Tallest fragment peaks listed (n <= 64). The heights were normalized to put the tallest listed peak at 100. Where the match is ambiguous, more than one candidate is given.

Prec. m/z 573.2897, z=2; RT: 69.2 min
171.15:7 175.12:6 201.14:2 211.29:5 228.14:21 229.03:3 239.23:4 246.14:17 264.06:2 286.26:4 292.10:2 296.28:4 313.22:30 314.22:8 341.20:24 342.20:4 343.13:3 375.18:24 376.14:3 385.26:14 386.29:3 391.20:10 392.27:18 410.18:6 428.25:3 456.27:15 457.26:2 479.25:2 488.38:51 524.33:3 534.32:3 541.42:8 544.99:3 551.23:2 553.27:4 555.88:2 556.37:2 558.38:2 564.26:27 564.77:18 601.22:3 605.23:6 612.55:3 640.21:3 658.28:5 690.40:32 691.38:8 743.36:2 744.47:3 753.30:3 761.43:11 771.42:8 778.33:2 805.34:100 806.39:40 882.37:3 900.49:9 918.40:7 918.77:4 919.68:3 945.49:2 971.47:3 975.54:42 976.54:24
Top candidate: GLGLDDSLEAR (99%)
Monoisotopic mass: 1144.5724 Da
Precursor mass error: -6.6 ppm
Bonds covered: 8 of 10
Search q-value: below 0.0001
Source protein: RuvB-like helicase (AB1Y20_021979, A0AB34JHG6)
Position in protein: 93-103
Observed mass: 1144.565 Da
Order not shown by the fragments: G1-L2, D6-S7
Peak assignments:
171.15 b2
175.12 y1
228.14 b3
246.14 y2
313.22 a4
341.20 b4
375.18 y3
376.14 y3 iso1
428.25 a5
456.27 b5
457.26 b5 iso1
488.38 y4 or y9^2
553.27 b6-H2O
558.38 y5-NH3
564.26 parent-H2O^2
658.28 b7
690.40 y6
691.38 y6 iso1
771.42 b8
805.34 y7
806.39 y7 iso1
882.37 b9-H2O
900.49 b9
918.40 y8
971.47 b10
975.54 y9
976.54 y9 iso1

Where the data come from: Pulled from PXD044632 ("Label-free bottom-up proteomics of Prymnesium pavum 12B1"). The biological source of the sample is Prymnesium parvum. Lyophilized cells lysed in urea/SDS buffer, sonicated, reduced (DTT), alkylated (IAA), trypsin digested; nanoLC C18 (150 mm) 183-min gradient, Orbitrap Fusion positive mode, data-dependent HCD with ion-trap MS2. Recorded for this sample: strain: 12B1; material: lyophilized cell pellet; extract: tryptic peptides (urea/SDS lysate). Cleaved with trypsin. Spectra were acquired by CID fragmentation; the instrument was Orbitrap Fusion. Fragment masses are of low resolution, good to about 0.5 m/z.